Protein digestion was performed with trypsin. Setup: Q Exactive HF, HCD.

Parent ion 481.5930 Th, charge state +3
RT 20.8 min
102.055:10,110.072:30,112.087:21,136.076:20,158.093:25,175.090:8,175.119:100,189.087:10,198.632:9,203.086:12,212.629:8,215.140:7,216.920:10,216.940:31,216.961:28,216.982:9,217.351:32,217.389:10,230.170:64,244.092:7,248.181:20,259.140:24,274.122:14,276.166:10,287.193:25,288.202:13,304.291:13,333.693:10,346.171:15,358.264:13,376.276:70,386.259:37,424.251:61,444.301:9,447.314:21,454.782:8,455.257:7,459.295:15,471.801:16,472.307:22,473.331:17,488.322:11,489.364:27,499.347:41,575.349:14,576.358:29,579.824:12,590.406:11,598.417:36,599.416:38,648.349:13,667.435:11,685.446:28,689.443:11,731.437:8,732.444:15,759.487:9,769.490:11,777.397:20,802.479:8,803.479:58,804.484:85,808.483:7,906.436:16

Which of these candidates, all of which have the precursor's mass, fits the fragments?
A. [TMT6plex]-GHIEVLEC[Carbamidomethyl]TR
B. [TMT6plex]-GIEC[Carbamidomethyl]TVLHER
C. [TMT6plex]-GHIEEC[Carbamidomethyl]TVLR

It is C, [TMT6plex]-GHIEEC[Carbamidomethyl]TVLR.

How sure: confident
Annotated peaks: {"102.06": "immonium E", "110.07": "immonium H", "112.09": "immonium R-NH3", "158.09": "y1-NH3", "175.12": "y1", "212.63": "b2 2+", "230.17": "tag ion", "287.19": "b1", "288.20": "y2", "333.69": "b4 2+", "424.25": "b2", "488.32": "y4", "648.35": "y5", "777.40": "y6", "906.44": "y7"}